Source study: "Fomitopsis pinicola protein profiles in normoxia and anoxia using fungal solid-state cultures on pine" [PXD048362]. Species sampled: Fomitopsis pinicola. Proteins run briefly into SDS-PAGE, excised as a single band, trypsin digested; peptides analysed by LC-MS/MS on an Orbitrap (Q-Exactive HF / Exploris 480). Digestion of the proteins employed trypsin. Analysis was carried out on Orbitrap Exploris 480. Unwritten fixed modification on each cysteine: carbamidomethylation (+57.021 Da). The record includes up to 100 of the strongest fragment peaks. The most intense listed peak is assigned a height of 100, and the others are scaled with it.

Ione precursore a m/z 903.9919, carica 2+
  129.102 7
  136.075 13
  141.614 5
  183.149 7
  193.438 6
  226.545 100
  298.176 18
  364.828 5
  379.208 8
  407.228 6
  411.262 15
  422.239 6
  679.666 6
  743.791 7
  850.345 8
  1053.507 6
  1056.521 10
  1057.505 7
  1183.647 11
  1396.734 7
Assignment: SPIIIQVSQGGAAYFAGK
Probability correct: 60%
Peak identities:
129.102  y1-H2O+
136.075  imm. Y
298.176  b3+
411.262  b4+
422.239  y4+
1056.521  y11+
1396.734  y14+